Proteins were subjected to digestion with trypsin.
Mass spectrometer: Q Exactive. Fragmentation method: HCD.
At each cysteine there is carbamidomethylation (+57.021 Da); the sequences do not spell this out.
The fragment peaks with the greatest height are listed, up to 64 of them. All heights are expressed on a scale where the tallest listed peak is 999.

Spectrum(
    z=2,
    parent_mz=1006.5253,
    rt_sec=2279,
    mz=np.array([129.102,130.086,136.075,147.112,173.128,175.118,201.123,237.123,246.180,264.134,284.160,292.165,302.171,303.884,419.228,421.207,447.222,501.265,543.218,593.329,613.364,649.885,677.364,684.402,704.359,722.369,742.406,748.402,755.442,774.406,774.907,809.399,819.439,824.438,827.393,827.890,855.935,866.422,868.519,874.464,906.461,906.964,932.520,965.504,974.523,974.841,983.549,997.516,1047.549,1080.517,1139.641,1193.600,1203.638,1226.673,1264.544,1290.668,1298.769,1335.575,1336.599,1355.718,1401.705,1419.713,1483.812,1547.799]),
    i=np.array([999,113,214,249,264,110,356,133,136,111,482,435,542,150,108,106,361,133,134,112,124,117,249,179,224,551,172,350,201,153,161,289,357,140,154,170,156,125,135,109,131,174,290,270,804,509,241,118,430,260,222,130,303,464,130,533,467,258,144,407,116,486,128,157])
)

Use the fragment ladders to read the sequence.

The uncharged mass of the precursor at m/z 1006.5253 (2+) is 2011.036 Da.

y ions read from the C-terminal end; the starting point is water plus a proton (19.018):
y1 147.112: +128.094 = K
y2 246.180: +99.068 = V
y ion 677.364: +431.184 = a stretch that the mass alone does not identify
y ion 748.402: +71.038 = A
y ion 819.439: +71.037 = A
y ion 932.520: +113.081 = L/I
y ion 1047.549: +115.029 = D
y ion 1203.638: +156.089 = tentatively R, or G + V, order unknown
y ion 1290.668: +87.030 = S
y ion 1419.713: +129.045 = E
y ion 1547.799: +128.086 = K
Remainder from the last y ion to MH+: 464.24 = a stretch that the mass alone does not identify

Start at 1.007 (a proton) and follow the b series from the N-terminus:
b2 201.123: +200.116 = tentatively L/I + S, or T + V, order unknown
b3 302.171: +101.048 = T
b5 593.329: +291.158 = tentatively K + Y, order unknown
b6 722.369: +129.040 = E
b7 809.399: +87.030 = S
b8 866.422: +57.023 = G
b10 1080.517: +214.095 = tentatively D + V, order unknown
b11 1193.600: +113.083 = L/I

Given the precursor mass, the b ion at 302.171 and the y ion at 1547.799 break bonds that are 163.08 apart: Y
Given the precursor mass, the b ion at 866.422 and the y ion at 1047.549 break bonds that are 99.08 apart: V

These singly charged ions give only part of the sequence: [200.116 Da]TYKESGVDLAA[431.184 Da]VK. Each L may be isoleucine.

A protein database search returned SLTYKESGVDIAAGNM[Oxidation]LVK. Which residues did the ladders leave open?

200.116: SL, 200.116 by calculation
431.184: GNM[Oxidation]L, 431.184 by calculation
Total: 2011.030 Da calculated, 2011.036 Da from the precursor.

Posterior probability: 0.99
Marked peaks:
y1 147.112
y2 246.180
y6 677.364
y7 748.402
y8 819.439
y9 932.520
y10 1047.549
y12 1203.638
y13 1290.668
y14 1419.713
y15 1547.799
y15++ 774.406
y16++ 855.935
y17++ 906.461
b2 201.123
b3 302.171
b5 593.329
b6 722.369
b7 809.399
b8 866.422
b10 1080.517
b11 1193.600
b16++ 827.393
y1-H2O 129.102
y1-NH3 130.086
y6-CH4SO 613.364
y7-CH4SO 684.402
y8-CH4SO 755.442
y9-CH4SO 868.519
y10-CH4SO 983.549
y12-CH4SO 1139.641
y13-CH4SO 1226.673
y14-CH4SO 1355.718
y14-H2O 1401.705
y15-CH4SO 1483.812
y15-CH4SO++ 742.406
y17-CH4SO++ 874.464
b3-H2O 284.160
b4-H2O 447.222
b6-H2O 704.359
a2 173.128
parent-CH4SO++ 974.523
parent-H2O++ 997.516
internal YK 292.165
internal YKE 421.207
Y immonium 136.075
y15++ isotope 774.907
b16++ isotope 827.890
y17++ isotope 906.964